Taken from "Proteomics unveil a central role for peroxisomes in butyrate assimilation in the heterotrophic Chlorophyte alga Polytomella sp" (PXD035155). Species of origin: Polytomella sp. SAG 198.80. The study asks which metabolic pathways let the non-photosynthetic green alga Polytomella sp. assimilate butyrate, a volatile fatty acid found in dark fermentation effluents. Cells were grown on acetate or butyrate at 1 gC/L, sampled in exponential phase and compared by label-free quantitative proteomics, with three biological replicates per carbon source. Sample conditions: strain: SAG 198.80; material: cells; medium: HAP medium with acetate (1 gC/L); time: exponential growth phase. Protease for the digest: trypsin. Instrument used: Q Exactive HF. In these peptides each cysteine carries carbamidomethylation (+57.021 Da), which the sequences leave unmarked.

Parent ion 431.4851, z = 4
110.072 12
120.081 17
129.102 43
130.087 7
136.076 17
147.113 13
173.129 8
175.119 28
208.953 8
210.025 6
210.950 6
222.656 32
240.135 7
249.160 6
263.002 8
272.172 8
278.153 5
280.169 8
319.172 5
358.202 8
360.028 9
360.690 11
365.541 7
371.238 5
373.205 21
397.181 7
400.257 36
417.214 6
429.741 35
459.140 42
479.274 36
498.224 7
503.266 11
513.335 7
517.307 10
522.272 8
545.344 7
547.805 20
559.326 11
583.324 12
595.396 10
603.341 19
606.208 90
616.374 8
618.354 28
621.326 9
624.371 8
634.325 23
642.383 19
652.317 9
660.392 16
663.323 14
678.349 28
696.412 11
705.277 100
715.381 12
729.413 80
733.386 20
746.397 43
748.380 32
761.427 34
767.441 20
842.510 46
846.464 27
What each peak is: 175.119: y1, 222.656: y3^2+, 559.326: y4, 280.169: y4^2+, 373.205: y6^2+, 429.741: y7^2+, 479.274: y8^2+, 547.805: y9^2+, 365.541: y9^3+, 733.386: y12^2+, 240.135: b2-H2O, 498.224: b4-H2O, 110.072: H immonium
Possible sequences:
#1 EKEEIHVLADDLRR | 99%
Molecular formula: C73H123N23O25 | Calculated monoisotopic mass: 1721.9060 Da | Mass error: +3.0 ppm | Bond coverage: 8 of 13 | From protein: Uncharacterized protein (PPAR00522_LOCUS7937, A0A7S0YBV2) | Precursor neutral mass: 1721.911 Da | Order not shown by the fragments: E1-K2, E3-I5, A9-D10, L12-R13